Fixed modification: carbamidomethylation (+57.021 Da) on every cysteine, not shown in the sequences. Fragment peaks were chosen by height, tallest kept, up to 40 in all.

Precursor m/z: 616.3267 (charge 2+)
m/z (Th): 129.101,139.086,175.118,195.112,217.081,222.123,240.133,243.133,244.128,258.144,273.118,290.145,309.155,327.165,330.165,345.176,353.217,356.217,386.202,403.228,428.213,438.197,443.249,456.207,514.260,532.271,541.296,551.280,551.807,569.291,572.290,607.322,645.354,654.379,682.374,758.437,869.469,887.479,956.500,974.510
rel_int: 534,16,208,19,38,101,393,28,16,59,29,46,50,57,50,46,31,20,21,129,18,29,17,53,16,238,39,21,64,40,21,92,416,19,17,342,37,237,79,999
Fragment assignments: [(175.118, "y1"), (290.145, "y2"), (403.228, "y3"), (532.271, "y4"), (645.354, "y5"), (758.437, "y6"), (887.479, "y7"), (974.510, "y8"), (551.807, "y9^2"), (258.144, "b2"), (345.176, "b3"), (273.118, "y2-17"), (386.202, "y3-17"), (514.260, "y4-18"), (869.469, "y7-18"), (956.500, "y8-18"), (240.133, "b2-18"), (327.165, "b3-18"), (456.207, "b4-18"), (569.291, "b5-18"), (682.374, "b6-18"), (607.322, "precursor-18^2"), (217.081, "internal SE"), (243.133, "internal EL"), (330.165, "internal SEL"), (356.217, "internal ELL"), (443.249, "internal SELL")]
Top hit: EKSELLEIDR (near certain)
Precursor error: -5.5 ppm; Share of listed intensity explained: 80%; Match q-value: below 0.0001; Protein match: FeS assembly ATPase SufC (Fjoh_1182, A5FKQ6); Protein positions: 126-135; Neutral mass: 1230.639 Da; Residues the ladder does not order: none

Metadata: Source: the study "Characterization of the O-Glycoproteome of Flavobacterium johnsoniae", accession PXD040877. The sample was obtained from Flavobacterium johnsoniae UW101. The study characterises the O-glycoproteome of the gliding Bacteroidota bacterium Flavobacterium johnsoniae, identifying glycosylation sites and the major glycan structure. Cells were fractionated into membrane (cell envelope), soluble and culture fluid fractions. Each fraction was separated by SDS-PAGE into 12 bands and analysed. Sample details: strain: UW101; material: soluble fraction; extract: SDS-PAGE gel bands, trypsin digest. Cleavage enzyme: trypsin. Acquisition was done on Orbitrap Fusion Lumos.